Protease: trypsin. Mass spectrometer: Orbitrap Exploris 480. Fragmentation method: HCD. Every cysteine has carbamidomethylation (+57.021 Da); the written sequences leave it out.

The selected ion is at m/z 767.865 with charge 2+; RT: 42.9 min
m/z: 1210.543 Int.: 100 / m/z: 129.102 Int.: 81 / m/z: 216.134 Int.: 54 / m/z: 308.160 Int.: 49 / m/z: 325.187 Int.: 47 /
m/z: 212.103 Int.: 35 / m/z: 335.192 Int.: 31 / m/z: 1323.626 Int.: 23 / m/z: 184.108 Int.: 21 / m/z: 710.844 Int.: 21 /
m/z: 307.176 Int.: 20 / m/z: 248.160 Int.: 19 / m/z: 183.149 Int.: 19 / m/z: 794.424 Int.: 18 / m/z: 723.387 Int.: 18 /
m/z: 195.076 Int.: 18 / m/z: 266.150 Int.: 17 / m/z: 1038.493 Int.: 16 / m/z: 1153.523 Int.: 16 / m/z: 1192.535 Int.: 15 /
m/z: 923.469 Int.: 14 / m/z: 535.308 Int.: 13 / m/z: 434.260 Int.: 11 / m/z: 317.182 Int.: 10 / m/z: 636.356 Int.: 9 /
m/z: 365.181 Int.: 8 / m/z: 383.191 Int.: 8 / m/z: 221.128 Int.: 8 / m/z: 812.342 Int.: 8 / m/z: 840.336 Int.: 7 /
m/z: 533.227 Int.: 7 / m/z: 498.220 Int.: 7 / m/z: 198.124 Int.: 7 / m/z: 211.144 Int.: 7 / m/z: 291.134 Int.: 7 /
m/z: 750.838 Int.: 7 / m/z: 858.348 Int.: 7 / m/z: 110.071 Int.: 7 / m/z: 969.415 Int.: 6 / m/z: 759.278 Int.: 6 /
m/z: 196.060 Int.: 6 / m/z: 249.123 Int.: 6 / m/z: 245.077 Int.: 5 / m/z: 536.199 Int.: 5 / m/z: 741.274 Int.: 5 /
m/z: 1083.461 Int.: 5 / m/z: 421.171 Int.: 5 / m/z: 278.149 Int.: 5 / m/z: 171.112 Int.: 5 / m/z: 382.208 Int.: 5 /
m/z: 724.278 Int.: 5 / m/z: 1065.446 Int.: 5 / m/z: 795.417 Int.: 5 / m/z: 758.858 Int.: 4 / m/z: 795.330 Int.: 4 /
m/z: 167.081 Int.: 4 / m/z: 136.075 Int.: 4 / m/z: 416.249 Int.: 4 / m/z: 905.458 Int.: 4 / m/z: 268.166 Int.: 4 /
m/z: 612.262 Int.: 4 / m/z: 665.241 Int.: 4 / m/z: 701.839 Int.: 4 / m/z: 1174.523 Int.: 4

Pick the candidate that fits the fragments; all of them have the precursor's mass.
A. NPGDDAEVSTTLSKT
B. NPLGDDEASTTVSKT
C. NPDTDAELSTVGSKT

B, i.e. NPLGDDEASTTVSKT.

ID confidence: very high
Assigned peaks: 248.160 y2 +KT; 335.192 y3 +S; 434.260 y4 +V; 535.308 y5 +T; 636.356 y6 +T; 723.387 y7 +S; 794.424 y8 +A; 923.469 y9 +E; 1038.493 y10 +D; 1153.523 y11 +D; 1210.543 y12 +G; 1323.626 y13 +L; 710.844 y14²⁺ +P; 212.103 b2 +NP; 325.187 b3 +L; 382.208 b4 +G; 612.262 b6 +DD; 812.342 b8 +EA; 317.182 y3-H2O; 416.249 y4-H2O; 905.458 y9-H2O; 1192.535 y12-H2O; 701.839 y14-H2O²⁺; 195.076 b2-NH3; 307.176 b3-H2O; 308.160 b3-NH3; 365.181 b4-NH3; 724.278 b7-NH3; 1083.461 b11-H2O; 184.108 a2; 758.858 parent-H2O²⁺; 171.112 internal LG; 183.149 internal PL-CO; 198.124 internal SK-H2O; 211.144 internal PL; 216.134 internal SK; 245.077 internal DE; 268.166 internal PLG; 383.191 internal PLGD; 498.220 internal PLGDD